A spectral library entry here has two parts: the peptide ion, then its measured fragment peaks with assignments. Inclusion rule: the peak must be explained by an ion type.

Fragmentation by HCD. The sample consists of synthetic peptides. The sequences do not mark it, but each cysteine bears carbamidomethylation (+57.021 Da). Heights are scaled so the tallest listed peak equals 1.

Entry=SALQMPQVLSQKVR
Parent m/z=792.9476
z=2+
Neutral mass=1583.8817
mz|height|label
101.071|0.08|imm(Q)
112.086|0.04|imm(R-NH3)
131.081|0.03|a2
159.077|0.10|b2
175.119|0.20|y1
244.165|0.08|a3
272.160|0.16|b3
274.187|0.03|y2
313.186|0.04|internal ALQ
325.188|0.11|internal PQV
400.218|0.09|b4
438.270|0.04|internal PQVL
527.821|0.10|y9++
617.374|0.10|y5
730.455|0.14|y6
829.530|0.11|y7
1054.637|1.00|y9
1185.675|0.19|y10
1313.734|0.05|y11
Confidence: 0.99

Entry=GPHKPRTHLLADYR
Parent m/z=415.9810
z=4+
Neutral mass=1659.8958
mz|height|label
110.071|0.60|imm(H)
112.087|0.06|imm(R-NH3)
127.087|0.20|a2
136.076|0.25|imm(Y)
155.081|0.10|b2
158.092|0.06|y1-NH3
175.119|0.31|y1
235.117|0.06|internal PH
251.150|0.07|internal HL
266.160|0.10|internal HK
274.129|0.17|b3-H2O
292.140|0.15|b3
304.502|0.10|b8+++
321.155|0.08|y2-NH3
338.182|0.89|y2
342.198|0.10|b9+++
420.232|0.06|b4
447.244|0.08|b8-H2O++
453.207|0.37|y3
456.252|0.81|b8++
492.264|0.13|internal PRTH
502.947|0.15|y12+++
504.280|0.06|b9-NH3++
512.794|0.44|b9++
524.246|1.00|y4
621.345|0.22|y10++
637.330|0.34|y5
685.383|0.08|y11++
911.497|0.05|b8
Confidence: 0.99

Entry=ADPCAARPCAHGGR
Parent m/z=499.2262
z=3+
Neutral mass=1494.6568
mz|height|label
110.071|0.06|imm(H)
112.086|0.02|imm(R-NH3)
133.043|0.04|imm(C(cam))
158.092|0.02|y1-NH3
159.076|0.10|a2
175.120|0.06|y1
187.071|0.07|b2
204.079|0.02|internal CA-CO
215.112|0.02|y2-NH3
230.095|0.08|internal PC-CO
232.074|0.02|internal CA
232.140|0.26|y2
258.091|0.06|internal PC
272.135|0.02|y3-NH3
289.162|0.04|y3
303.111|0.02|internal CAA
329.130|0.02|internal PCA
377.674|0.04|y7++
400.166|0.02|internal PCAA
404.852|0.02|y11+++
426.219|0.03|y4
437.206|0.13|y12+++
491.245|0.08|y9++
518.247|0.03|y10-NH3++
526.762|0.45|y10++
598.259|0.11|y11-NH3++
606.777|1.00|y11++
646.791|0.06|y12-NH3++
655.304|0.36|y12++
754.340|0.18|y7
893.413|0.02|y8-NH3
964.460|0.03|y9-NH3
Confidence: 0.99